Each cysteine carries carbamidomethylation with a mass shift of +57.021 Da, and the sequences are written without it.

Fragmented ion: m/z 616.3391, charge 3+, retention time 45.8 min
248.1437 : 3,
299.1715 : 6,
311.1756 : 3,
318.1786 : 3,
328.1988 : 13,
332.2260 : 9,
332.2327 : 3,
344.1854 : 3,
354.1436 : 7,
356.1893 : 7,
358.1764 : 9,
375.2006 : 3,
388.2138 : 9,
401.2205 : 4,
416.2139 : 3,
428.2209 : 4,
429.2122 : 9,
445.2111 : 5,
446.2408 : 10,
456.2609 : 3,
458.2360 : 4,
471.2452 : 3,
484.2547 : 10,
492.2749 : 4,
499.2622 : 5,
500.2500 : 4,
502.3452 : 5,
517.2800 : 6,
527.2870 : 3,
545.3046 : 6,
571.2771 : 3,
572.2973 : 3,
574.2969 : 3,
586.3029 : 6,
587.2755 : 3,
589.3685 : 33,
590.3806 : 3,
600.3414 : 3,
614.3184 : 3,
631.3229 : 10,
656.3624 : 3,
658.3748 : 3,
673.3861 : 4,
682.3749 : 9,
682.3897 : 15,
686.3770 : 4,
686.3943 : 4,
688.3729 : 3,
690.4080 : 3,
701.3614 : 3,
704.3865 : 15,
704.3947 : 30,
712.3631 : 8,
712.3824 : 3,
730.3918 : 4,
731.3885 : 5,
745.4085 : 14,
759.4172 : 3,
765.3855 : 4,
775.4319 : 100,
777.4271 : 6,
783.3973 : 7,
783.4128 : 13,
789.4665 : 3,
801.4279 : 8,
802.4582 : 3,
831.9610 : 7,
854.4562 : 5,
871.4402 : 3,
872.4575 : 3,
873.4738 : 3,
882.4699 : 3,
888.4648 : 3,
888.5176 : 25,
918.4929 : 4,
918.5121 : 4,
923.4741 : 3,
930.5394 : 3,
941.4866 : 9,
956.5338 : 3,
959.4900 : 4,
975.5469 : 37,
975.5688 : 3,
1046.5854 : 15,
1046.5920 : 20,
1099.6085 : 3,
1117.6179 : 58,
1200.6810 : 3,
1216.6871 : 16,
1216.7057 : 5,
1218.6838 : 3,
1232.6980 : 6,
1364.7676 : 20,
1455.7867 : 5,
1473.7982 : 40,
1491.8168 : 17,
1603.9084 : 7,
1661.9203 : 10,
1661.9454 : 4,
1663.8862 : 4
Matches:
1. GGAGLQFVAASIAN[+0.9840]SGLKGK, 99%
Chemical formula: C81H135N23O26 | Calculated monoisotopic mass: 1845.9949 Da | Mass error: +0.3 ppm | Bonds covered: 12 of 19 | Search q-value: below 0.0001 | Measured neutral mass: 1845.995 Da | Order taken from the database: G1-A3, G4-L5, S15-L17, K18-K20
Assigned peaks: {"y3": 332.23, "y6": 589.37, "y7": 704.39, "y8": 775.43, "y8(2+)": 388.21, "y9": 888.52, "y10": 975.55, "y11": 1046.59, "y12": 1117.62, "y13": 1216.69, "y14(2+)": 682.39, "y15": 1491.82, "y17": 1661.92, "b5": 356.19, "b6": 484.25, "b7": 631.32, "b8": 730.39, "b9": 801.43, "b10": 872.46, "b11": 959.49, "y7-H2O": 686.38, "y7-NH3(2+)": 344.19, "y12-H2O": 1099.61, "y13-NH3(2+)": 600.34, "y14-H2O(2+)": 673.39, "y15-H2O": 1473.80, "b8-H2O": 712.38, "b9-H2O": 783.41, "b10-H2O": 854.46, "b11-H2O": 941.49, "a5": 328.20, "internal GLQ": 299.17, "internal FVA": 318.18, "internal QFV": 375.20, "internal GLQF": 446.24}

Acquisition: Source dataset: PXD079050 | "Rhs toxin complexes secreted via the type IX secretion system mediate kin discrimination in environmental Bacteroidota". The sample originates from Chryseobacterium nematophagum. Sample conditions: material: culture supernatant (secreted proteins); genotype: wild type; time: overnight culture; extract: TCA precipitation. Protein cleavage by trypsin. Data acquired on timsTOF HT.